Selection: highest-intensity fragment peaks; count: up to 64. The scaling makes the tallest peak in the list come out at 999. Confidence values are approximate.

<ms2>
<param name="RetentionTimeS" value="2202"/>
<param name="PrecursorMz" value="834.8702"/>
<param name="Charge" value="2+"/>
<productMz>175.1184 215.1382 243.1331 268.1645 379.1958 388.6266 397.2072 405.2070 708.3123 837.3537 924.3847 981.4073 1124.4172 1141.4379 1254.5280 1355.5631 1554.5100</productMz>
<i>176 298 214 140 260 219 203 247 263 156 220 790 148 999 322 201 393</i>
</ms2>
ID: ELATLC[+57.0215]GSESTDTER
Reliability: firm
Modified residues: carbamidomethylation on C6 | Error: -3.0 ppm | Matched intensity: 81% | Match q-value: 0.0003 | Organism: Bos taurus
Peak labels:
y10	1141.4379
y9	981.4073
y11	1254.5280
a2	215.1382
y6	708.3123
y3	405.2070
y8	924.3847
b2	243.1331
b4-H2O	397.2072
y12	1355.5631
y1	175.1184
y7	837.3537
y10-NH3	1124.4172

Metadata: Sample species: Bos taurus. Experimental condition: strain: TBL20 (BL20 infected with Theileria annulata Hissar); material: extracellular vesicles from culture supernatant; treatment: Theileria annulata infection; time: 12 hours conditioning; medium: RPMI with 20% EV-depleted fetal calf serum; extract: ultracentrifugation EV pellet, tryptic digest. Proteins were digested with trypsin. The instrument in this experiment was Q Exactive.